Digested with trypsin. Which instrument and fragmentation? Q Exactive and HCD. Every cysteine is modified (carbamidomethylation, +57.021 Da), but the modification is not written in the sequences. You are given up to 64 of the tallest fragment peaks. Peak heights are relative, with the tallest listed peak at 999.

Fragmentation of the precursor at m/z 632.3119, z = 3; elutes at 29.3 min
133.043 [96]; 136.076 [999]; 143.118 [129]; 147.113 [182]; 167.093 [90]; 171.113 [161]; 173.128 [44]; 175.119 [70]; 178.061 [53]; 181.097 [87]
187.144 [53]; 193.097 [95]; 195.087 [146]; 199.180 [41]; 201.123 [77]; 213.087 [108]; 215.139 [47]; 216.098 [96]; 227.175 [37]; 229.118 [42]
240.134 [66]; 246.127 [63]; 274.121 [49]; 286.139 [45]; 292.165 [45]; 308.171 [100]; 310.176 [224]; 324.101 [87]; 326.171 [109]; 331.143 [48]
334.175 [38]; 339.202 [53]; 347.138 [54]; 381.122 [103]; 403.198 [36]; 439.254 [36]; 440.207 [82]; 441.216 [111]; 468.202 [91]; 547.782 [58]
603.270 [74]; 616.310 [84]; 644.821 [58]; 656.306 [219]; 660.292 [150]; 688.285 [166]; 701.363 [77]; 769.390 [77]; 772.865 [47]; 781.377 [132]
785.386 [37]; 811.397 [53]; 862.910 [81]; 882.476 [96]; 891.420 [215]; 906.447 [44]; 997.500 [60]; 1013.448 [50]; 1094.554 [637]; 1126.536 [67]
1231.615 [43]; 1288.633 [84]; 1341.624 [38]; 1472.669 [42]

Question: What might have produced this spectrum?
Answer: LGYCLGHPDLISQMYK 99%

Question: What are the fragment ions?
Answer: immonium C(cam) = 133.04, immonium Y = 136.08, a2 = 143.12, y1 = 147.11, internal-GH-CO = 167.09, b2 = 171.11, internal-IS-CO = 173.13, internal-GH = 195.09, internal-LI-CO = 199.18, internal-IS = 201.12, internal-PD = 213.09, internal-SQ = 216.10, internal-LI = 227.18, internal-DL = 229.12, internal-CL-CO = 246.13, internal-CL = 274.12, y2-H2O = 292.17, internal-LGH = 308.17, y2 = 310.18, internal-YC = 324.10, internal-PDL = 326.17, internal-CLG = 331.14, b3 = 334.18, internal-SQM = 347.14, internal-GYC = 381.12, internal-PDLI = 439.25, y3 = 441.22, internal-CLGH = 468.20, y9++ = 547.78, y10++ = 616.31, y11++ = 644.82, y5 = 656.31, y12++ = 701.36, y6 = 769.39, y13-NH3++ = 772.87, y13++ = 781.38, y14++ = 862.91, y7 = 882.48, y15++ = 891.42, y8 = 997.50, b9 = 1013.45, y9 = 1094.55, b10 = 1126.54, y10 = 1231.62, y11 = 1288.63

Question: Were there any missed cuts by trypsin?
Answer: Missed cleavages: none.

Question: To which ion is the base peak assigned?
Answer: The peak at m/z 136.076 belongs to immonium Y, i.e. the immonium ion of tyrosine.

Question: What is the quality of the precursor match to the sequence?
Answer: Error in ppm: +1.1 (calculated m/z 632.3112).

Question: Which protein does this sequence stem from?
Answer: Aminotransferase (Cthe_0363, A3DCC2, Acetivibrio thermocellus), residues 245 to 260.